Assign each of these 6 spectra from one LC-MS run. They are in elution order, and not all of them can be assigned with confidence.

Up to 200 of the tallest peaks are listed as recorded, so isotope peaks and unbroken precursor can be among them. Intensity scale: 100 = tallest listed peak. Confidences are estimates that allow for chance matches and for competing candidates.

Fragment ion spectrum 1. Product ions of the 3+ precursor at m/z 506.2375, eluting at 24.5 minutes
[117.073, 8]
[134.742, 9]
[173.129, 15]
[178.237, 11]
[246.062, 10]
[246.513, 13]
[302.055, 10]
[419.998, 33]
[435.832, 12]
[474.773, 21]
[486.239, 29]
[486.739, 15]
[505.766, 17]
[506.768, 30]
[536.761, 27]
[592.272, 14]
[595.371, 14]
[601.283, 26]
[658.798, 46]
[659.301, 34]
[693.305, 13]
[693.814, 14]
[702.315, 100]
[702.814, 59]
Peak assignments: 486.24 is y8²⁺, 536.76 is y9²⁺ +T, 601.28 is y10²⁺ +E, 658.80 is y11²⁺ +D, 702.32 is y12²⁺ +S, 693.31 is y12-H2O²⁺, 173.13 is a2, 486.74 is y8²⁺+i, 659.30 is y11²⁺+i, 702.81 is y12²⁺+i
Likeliest peptide: LSDETPAQDDNRR
How sure: probable
Alternatives: none

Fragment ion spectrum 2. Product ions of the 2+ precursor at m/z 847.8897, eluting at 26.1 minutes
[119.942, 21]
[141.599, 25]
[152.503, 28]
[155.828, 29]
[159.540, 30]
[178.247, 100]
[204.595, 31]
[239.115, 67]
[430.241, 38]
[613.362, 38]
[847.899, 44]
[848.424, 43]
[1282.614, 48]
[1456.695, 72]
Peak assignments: 430.24 is y4, 1282.61 is y12, 1456.70 is y14 +SS, 239.12 is b2 +TH
Likeliest peptide: THSSSNTSYSNVPASR
How sure: uncertain
Alternatives: none

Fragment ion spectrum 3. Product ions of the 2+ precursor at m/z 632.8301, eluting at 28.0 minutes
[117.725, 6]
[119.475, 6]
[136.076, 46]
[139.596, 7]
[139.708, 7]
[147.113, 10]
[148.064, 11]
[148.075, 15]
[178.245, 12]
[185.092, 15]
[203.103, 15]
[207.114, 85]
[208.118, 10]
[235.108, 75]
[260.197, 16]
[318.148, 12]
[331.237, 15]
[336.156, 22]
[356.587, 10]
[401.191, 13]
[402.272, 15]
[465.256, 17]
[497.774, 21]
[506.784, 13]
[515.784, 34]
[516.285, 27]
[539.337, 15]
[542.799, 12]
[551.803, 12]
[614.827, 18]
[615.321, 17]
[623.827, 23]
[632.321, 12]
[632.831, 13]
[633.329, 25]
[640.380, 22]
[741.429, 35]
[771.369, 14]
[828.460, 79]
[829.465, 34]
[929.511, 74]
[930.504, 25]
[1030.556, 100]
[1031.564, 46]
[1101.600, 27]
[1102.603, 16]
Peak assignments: 147.11 is y1 +K, 260.20 is y2 +L, 331.24 is y3 +A, 402.27 is y4 +A, 539.34 is y5 +H, 640.38 is y6 +T, 741.43 is y7 +T, 828.46 is y8 +S, 929.51 is y9 +T, 465.26 is y9²⁺, 1030.56 is y10 +T, 515.78 is y10²⁺, 1101.60 is y11 +A, 235.11 is b2 +YA, 336.16 is b3 +T, 506.78 is y10-H2O²⁺, 318.15 is b3-H2O, 207.11 is a2, 623.83 is prec-H2O²⁺, 632.83 is prec²⁺, 185.09 is TT-H2O internal, 203.10 is TT internal, 136.08 is immonium Y, 208.12 is a2+i, 516.29 is y10²⁺+i, 829.47 is y8+i, 1031.56 is y10+i, 1102.60 is y11+i
Likeliest peptide: YATTSTTHAALK
How sure: secure
Alternatives: none

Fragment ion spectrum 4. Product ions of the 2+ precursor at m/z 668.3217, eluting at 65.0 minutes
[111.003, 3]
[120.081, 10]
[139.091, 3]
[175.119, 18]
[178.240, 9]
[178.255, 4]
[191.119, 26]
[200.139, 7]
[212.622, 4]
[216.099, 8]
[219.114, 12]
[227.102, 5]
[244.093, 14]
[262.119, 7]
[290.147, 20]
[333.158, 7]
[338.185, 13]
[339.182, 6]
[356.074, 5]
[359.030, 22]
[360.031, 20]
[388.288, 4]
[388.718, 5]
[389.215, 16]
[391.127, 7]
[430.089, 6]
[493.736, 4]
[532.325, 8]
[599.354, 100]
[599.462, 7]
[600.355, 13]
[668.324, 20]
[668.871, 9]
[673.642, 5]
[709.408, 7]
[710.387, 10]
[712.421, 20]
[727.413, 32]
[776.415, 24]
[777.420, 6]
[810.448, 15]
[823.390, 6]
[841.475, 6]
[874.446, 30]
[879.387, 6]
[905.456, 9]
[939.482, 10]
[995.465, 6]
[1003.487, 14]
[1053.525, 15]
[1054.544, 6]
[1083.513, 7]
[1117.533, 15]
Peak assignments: 175.12 is y1 +R, 532.33 is y4 +PFI, 776.42 is y6 +PM[Oxidation], 905.46 is y7 +E, 216.10 is b3 +TGG, 668.32 is prec²⁺, 120.08 is immonium F, 777.42 is y6+i
Likeliest peptide: TGGNTEPM[Oxidation]PFIR
How sure: probable
Alternatives: none

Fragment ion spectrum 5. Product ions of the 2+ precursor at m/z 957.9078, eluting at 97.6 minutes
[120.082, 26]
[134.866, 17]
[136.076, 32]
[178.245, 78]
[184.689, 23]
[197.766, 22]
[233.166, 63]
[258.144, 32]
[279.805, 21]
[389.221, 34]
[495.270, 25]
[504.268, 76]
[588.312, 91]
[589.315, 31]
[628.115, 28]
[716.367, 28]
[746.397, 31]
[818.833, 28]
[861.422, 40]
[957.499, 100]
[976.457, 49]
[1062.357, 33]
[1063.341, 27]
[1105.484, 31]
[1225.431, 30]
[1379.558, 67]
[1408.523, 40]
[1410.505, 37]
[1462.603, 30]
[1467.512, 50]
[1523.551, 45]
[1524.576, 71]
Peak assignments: 504.27 is y4, 746.40 is y6 +EI, 861.42 is y7 +D, 976.46 is y8 +D, 1105.48 is y9 +E, 1379.56 is y11 +C[Carbamidomethyl]N, 389.22 is b3 +FLQ, 258.14 is y2-H2O, 1462.60 is y12-CH4SO, 818.83 is y13-H2O²⁺, 233.17 is a2, 120.08 is immonium F
Likeliest peptide: FLQM[Oxidation]C[Carbamidomethyl]NEDDEIDLEK
How sure: secure
Alternatives: none

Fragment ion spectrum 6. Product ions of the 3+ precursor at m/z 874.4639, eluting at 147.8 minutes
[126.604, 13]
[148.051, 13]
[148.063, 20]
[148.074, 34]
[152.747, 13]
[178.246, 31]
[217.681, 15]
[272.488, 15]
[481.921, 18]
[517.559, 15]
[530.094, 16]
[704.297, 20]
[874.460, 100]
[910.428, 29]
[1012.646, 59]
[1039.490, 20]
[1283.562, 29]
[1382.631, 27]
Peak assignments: 1012.65 is y10, 1039.49 is b9, 1283.56 is b11 +ED, 1382.63 is b12 +V
Likeliest peptide: KGYVTDM[Oxidation]VEEDVVQPLLVTASAIK
How sure: uncertain
Alternatives: none

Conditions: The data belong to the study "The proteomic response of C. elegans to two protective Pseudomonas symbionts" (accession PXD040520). Sample source (organism): Caenorhabditis elegans. Conditions of this sample: material: whole body; genotype: wild type; treatment: Escherichia coli OP50 (control); time: 12 h post L4 (young adult); medium: peptone-free medium plates. Digestion: trypsin. Note that the data were acquired on Orbitrap Fusion Lumos with HCD fragmentation.